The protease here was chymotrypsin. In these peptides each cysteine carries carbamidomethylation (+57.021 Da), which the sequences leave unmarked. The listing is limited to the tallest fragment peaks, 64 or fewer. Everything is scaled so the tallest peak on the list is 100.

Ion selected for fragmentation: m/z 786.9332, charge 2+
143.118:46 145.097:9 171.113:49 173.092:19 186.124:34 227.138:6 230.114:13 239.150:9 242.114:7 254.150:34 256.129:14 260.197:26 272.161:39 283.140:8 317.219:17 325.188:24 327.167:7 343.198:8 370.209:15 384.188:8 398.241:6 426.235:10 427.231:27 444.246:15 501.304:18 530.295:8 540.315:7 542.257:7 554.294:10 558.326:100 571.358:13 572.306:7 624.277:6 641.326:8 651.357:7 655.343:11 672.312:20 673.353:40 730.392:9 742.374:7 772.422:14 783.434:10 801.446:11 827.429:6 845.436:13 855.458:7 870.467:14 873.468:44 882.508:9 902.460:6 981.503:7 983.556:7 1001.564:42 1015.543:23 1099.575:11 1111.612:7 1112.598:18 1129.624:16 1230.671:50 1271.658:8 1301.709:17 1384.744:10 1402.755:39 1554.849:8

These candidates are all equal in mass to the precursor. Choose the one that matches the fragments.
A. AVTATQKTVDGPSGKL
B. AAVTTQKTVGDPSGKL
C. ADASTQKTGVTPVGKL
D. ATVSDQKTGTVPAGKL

AVTATQKTVDGPSGKL, candidate A.

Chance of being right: 0.99
Assignments: 143.118 = a2, 145.097 = TA-CO internal, 171.113 = b2, 173.092 = TA internal, 186.124 = GK internal, 230.114 = TQ internal, 242.114 = GPS internal, 254.150 = b3-H2O, 260.197 = y2, 272.161 = b3, 317.219 = y3, 325.188 = b4-H2O, 343.198 = b4, 370.209 = PSGK internal, 426.235 = b5-H2O, 444.246 = b5, 501.304 = y5, 540.315 = y6-H2O, 554.294 = b6-H2O, 558.326 = y6, 572.306 = b6, 651.357 = y13++, 655.343 = y7-H2O, 673.353 = y7, 772.422 = y8, 783.434 = b8-H2O, 801.446 = b8, 855.458 = y9-H2O, 873.468 = y9, 882.508 = b9-H2O, 983.556 = y10-H2O, 1001.564 = y10, 1015.543 = b10, 1111.612 = y11-H2O, 1112.598 = y11-NH3, 1129.624 = y11, 1230.671 = y12, 1301.709 = y13, 1384.744 = y14-H2O, 1402.755 = y14